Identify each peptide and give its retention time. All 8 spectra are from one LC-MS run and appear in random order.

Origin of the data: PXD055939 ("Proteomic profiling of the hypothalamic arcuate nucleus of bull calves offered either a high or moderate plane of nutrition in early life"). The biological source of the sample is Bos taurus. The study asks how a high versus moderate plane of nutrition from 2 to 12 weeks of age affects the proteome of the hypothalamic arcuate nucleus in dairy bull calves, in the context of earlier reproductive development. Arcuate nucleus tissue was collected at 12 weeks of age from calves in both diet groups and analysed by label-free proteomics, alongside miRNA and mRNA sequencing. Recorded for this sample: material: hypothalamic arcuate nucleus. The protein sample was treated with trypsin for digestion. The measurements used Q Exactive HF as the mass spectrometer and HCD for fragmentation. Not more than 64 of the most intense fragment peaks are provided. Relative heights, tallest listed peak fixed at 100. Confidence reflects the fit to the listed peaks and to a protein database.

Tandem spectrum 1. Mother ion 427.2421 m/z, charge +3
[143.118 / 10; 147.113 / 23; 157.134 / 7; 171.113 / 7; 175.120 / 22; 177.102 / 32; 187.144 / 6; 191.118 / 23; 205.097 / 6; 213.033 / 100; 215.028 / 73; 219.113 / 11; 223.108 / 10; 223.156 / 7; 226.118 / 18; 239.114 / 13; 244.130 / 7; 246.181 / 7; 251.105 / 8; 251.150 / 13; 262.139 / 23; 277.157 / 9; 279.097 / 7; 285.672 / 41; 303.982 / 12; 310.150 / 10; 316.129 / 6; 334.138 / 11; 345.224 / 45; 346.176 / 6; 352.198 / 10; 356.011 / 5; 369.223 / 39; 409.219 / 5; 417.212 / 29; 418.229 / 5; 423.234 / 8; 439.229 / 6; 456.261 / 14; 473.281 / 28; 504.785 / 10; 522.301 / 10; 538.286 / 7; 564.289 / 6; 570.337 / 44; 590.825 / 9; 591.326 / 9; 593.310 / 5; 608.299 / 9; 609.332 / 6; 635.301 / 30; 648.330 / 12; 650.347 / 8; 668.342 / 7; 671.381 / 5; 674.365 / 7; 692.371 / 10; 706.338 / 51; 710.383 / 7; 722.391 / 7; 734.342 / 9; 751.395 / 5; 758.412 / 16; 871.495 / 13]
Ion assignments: 175.120 (y1), 345.224 (y3), 473.281 (y4), 570.337 (y5), 285.672 (y5++), 671.381 (y6), 758.412 (y7), 871.495 (y8), 504.785 (y9++), 590.825 (y11++), 171.113 (b2), 409.219 (b4), 522.301 (b5), 609.332 (b6), 710.383 (b7), 456.261 (y4-NH3), 277.157 (y5-NH3++), 591.326 (b6-H2O), 692.371 (b7-H2O), 143.118 (a2), 310.150 (ATH internal), 352.198 (THL internal), 423.234 (ATHL internal), 439.229 (THLS internal)
Interpretation: VATHLSTPQGLR - very strong, 99%
Retention time: 36.5 min

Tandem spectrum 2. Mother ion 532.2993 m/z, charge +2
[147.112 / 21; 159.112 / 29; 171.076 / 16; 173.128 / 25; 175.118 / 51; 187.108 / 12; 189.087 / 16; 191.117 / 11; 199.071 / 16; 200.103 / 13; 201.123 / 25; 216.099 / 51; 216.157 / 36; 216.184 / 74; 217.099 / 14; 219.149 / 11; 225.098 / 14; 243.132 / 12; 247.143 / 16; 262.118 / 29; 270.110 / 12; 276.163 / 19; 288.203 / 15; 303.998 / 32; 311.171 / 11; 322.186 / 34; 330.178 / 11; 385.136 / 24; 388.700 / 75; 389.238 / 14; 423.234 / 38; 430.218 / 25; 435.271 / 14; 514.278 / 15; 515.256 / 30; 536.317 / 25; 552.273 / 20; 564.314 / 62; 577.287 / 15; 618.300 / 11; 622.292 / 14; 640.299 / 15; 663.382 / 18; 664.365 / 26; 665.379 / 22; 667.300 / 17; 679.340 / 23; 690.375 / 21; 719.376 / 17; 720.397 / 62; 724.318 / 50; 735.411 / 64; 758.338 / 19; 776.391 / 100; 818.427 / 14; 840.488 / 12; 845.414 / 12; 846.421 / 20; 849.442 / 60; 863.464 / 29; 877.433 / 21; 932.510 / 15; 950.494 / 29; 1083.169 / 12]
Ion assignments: 175.118 (y1), 276.163 (y2), 423.234 (y3), 536.317 (y4), 664.365 (y5), 735.411 (y6), 863.464 (y7), 950.494 (y8), 201.123 (b2), 932.510 (y8-H2O), 311.171 (b3-H2O), 173.128 (a2)
Interpretation: LSQAQLFTR - very strong, 99%
Probably mixed in: TNEGVIEFR, charge 2, m/z 532.77; its peaks: 216.099 (b2), 322.186 (y2), 564.314 (y4), 663.382 (y5), 720.397 (y6), 849.442 (y7)
Retention time: 50.8 min

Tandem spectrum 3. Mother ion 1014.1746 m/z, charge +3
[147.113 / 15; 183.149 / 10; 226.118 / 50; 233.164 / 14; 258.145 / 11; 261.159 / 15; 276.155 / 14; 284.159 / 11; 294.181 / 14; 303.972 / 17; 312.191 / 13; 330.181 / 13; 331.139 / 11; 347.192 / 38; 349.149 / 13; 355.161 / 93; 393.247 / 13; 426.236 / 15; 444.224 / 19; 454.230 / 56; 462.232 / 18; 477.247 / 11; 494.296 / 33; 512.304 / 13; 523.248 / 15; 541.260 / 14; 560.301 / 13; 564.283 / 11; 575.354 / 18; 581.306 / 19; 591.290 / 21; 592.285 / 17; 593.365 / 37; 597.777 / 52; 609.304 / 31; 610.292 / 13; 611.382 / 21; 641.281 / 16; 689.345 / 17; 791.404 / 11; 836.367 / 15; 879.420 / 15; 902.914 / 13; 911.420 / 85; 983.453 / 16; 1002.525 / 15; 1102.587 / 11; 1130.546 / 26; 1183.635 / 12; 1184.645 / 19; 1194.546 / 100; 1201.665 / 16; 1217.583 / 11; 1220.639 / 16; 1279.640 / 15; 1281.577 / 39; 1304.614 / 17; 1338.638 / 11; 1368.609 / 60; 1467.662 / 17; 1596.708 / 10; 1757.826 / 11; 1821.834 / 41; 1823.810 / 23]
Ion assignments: 147.113 (y1), 276.155 (y2), 347.192 (y3), 560.301 (y5), 689.345 (y6), 983.453 (y8), 1194.546 (y10), 597.777 (y10++), 1281.577 (y11), 1368.609 (y12), 1467.662 (y13), 1596.708 (y14), 1821.834 (y16), 911.420 (y16++), 261.159 (b2), 462.232 (b4), 609.304 (b5), 258.145 (y2-H2O), 1130.546 (y10-CH4SO), 1217.583 (y11-CH4SO), 1304.614 (y12-CH4SO), 1757.826 (y16-CH4SO), 879.420 (y16-CH4SO++), 902.914 (y16-NH3++), 444.224 (b4-H2O), 591.290 (b5-H2O), 1002.525 (b9-NH3), 1102.587 (b10-H2O), 1201.665 (b11-H2O), 233.164 (a2), 581.306 (a5), 226.118 (PQ internal), 294.181 (PIT-H2O internal), 312.191 (PIT internal), 331.139 (FNS-H2O internal), 349.149 (FNS internal), 355.161 (PQE internal), 426.236 (TVPQ internal), 454.230 (VPQE internal), 512.304 (PITVT internal), 541.260 (PQEVS internal)
Interpretation: LFNSFPITVTVPQEVSSPNFM(ox)ENVAEK - very strong, 99%
Retention time: 98.5 min

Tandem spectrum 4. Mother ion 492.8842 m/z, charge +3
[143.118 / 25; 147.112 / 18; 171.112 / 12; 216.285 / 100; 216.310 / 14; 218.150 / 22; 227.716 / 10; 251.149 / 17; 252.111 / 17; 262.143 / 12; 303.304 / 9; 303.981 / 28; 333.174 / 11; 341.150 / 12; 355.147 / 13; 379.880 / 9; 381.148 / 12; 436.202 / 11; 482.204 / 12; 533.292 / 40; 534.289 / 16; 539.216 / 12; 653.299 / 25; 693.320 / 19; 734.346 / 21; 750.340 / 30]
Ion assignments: 147.112 (y1), 218.150 (y2), 333.174 (y3), 533.292 (y5), 693.320 (y6), 750.340 (y7), 252.111 (b2), 381.148 (b3), 482.204 (b4), 539.216 (b5), 355.147 (b7-H2O++)
Interpretation: NHETGTSGC(cam)SIDAK - very strong, 99%
Retention time: 17.0 min

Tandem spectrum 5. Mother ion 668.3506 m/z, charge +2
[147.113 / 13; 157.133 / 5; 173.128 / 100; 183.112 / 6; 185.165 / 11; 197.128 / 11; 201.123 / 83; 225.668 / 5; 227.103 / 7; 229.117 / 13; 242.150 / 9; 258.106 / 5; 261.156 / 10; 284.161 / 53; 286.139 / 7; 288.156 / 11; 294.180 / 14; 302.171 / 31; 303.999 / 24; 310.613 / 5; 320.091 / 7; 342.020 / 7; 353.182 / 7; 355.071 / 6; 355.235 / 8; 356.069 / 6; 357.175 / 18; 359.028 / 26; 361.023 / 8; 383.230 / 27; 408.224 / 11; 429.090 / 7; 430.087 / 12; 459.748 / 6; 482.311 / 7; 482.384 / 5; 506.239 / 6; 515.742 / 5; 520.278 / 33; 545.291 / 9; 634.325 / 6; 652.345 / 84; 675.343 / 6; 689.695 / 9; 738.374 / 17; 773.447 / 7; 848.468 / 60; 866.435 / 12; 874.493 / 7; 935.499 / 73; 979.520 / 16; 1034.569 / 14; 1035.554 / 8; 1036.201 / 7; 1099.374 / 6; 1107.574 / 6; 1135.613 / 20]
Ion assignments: 147.113 (y1), 294.180 (y2), 520.278 (y4), 738.374 (y6), 866.435 (y7), 979.520 (y8), 1107.574 (y9), 229.117 (b2), 357.175 (b3), 545.291 (y9-H2O++), 201.123 (a2), 355.235 (LQL internal)
Interpretation: DLQLQAFPEFK - very strong, 99%
Probably mixed in: SITVSPVPFFNK, charge 2, m/z 668.37; its peaks: 261.156 (y2), 302.171 (b3), 408.224 (y3), 652.345 (y5), 935.499 (y8), 1135.613 (y10)
Retention time: 88.8 min

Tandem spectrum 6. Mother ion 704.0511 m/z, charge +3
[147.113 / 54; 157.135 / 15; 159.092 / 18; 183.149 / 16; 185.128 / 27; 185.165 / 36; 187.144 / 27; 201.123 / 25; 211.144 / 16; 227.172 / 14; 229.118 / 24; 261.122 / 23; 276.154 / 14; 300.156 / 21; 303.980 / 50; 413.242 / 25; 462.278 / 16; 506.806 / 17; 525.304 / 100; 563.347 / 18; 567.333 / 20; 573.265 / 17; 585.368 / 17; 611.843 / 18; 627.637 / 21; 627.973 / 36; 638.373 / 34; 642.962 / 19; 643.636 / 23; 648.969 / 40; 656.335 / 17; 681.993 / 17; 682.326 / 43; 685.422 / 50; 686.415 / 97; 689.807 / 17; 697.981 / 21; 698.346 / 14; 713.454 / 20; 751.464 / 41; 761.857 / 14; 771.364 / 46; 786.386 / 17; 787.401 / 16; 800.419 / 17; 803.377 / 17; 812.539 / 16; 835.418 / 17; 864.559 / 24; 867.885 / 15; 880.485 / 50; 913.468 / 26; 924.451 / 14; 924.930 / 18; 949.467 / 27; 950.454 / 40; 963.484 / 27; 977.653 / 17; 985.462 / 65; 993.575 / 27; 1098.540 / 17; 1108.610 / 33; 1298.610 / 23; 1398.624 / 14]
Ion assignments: 147.113 (y1), 276.154 (y2), 713.454 (y6), 506.806 (y9++), 563.347 (y10++), 656.335 (b5), 771.364 (b6), 985.462 (b8), 1098.540 (b9), 1298.610 (b11), 462.278 (y8-H2O++)
Interpretation: (ac)-SRELQDVDLAEVKPLVEK - very strong, 99%
Retention time: 79.0 min

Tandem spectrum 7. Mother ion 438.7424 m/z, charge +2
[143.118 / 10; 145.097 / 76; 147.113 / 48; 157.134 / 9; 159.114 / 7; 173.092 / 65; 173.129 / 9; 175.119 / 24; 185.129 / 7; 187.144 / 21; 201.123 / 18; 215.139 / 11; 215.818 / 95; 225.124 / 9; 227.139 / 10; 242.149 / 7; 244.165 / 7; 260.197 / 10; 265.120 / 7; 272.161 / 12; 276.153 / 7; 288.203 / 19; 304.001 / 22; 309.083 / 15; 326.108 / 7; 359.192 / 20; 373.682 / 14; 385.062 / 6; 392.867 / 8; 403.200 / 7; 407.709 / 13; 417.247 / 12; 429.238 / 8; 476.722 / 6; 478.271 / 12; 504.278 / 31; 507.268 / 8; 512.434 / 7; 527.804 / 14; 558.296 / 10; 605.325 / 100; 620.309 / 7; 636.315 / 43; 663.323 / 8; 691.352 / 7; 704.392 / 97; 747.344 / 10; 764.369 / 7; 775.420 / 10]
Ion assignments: 175.119 (y1), 288.203 (y2), 417.247 (y3), 504.278 (y4), 605.325 (y5), 704.392 (y6), 173.092 (b2), 272.161 (b3), 145.097 (a2), 244.165 (a3), 173.129 (VT-CO internal), 201.123 (VT internal), 359.192 (AVTS internal)
Interpretation: TAVTSELR - very strong, 99%
Retention time: 28.8 min

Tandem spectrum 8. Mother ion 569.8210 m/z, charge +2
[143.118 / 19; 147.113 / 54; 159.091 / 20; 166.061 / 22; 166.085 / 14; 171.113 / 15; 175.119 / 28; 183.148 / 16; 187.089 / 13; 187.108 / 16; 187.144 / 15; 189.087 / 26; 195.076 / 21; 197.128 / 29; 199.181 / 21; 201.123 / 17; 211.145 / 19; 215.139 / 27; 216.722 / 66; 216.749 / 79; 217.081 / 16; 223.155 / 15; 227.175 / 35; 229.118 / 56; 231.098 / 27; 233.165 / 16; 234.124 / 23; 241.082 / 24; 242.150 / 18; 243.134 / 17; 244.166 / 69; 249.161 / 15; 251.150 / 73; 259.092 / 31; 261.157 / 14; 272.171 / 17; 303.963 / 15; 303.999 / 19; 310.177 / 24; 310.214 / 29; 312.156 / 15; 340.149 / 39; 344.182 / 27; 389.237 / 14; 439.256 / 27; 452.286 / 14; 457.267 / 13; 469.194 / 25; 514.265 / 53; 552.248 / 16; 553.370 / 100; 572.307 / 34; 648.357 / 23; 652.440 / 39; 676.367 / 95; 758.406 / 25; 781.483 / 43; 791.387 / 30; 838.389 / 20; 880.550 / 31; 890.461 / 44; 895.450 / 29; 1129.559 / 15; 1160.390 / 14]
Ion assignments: 147.113 (y1), 244.166 (y2), 553.370 (y5), 652.440 (y6), 781.483 (y7), 880.550 (y8), 259.092 (b2), 241.082 (b2-H2O), 340.149 (b3-H2O), 469.194 (b4-H2O), 231.098 (a2), 310.214 (PVL internal)
Interpretation: EEVEVPVLPK - very strong, 99%
Retention time: 64.7 min